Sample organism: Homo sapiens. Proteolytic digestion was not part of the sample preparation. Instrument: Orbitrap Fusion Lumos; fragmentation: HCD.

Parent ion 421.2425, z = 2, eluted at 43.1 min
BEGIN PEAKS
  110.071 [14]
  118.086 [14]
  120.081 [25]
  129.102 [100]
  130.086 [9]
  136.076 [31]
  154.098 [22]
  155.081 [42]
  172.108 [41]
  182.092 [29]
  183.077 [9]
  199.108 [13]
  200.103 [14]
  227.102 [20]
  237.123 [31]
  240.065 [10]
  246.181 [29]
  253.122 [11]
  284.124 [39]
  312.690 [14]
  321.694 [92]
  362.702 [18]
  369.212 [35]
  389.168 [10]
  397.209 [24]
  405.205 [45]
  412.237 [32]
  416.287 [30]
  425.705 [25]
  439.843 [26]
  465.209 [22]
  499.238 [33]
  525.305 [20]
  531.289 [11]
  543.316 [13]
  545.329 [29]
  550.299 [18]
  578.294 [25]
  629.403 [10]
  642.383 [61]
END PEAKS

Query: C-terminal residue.
Valine, i.e. V.

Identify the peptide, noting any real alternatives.
QAPEGLKV, 0.99

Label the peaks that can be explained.
y1 +V at 118.086, y2 +K at 246.181, y4 +GL at 416.287, y5 +E at 545.329, y6 +P at 642.383, y6 2+ at 321.694, b2 +QA at 200.103, b7 2+ at 362.702, y6-H2O 2+ at 312.690, b2-H2O at 182.092, b2-NH3 at 183.077, b5-H2O at 465.209, b6-H2O at 578.294, a2 at 172.108, p-H2O 2+ at 412.237, int(PE-CO) at 199.108, int(PE) at 227.102, int(PEG) at 284.124, int(PEGL) at 397.209, int(PEGLK) at 525.305

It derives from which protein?
Zinc finger protein 609 (ZNF609, O15014), residues 1092 to 1099.